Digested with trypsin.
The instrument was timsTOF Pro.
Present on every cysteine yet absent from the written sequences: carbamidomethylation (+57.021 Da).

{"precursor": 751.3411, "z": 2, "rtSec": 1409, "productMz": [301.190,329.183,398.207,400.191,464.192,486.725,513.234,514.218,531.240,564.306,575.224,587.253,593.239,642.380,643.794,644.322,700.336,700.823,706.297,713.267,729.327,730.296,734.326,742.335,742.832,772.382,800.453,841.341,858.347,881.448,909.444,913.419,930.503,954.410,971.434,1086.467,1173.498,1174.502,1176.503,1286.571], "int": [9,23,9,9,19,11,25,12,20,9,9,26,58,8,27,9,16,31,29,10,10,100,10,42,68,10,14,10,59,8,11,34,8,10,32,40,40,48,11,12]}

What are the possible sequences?
TNISDLQHECER (0.99)

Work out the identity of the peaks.
464.192 = y3 +CER; 593.239 = y4 +E; 730.296 = y5 +H; 858.347 = y6 +Q; 971.434 = y7 +L; 1086.467 = y8 +D; 1173.498 = y9 +S; 587.253 = y9 2+; 1286.571 = y10 +I; 643.794 = y10 2+; 700.823 = y11 2+ +N; 329.183 = b3 +TNI; 531.240 = b5 +SD; 644.322 = b6 +L; 772.382 = b7 +Q; 909.444 = b8 +H; 575.224 = y4-H2O; 713.267 = y5-NH3; 841.341 = y6-NH3; 954.410 = y7-NH3; 398.207 = b4-H2O; 513.234 = b5-H2O; 514.218 = b5-NH3; 301.190 = a3; 881.448 = a8; 742.335 = prec-H2O 2+; 742.832 = prec-NH3 2+; 1174.502 = y9 iso1

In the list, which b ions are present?
b3, b5, b6, b7 and b8.

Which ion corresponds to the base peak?
Ion y5 is the peak at m/z 730.296: the last 5 residues (HECER), charge 1+.

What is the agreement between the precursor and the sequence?
The calculated m/z equals 751.3386; accordingly, the error equals +3.3 ppm.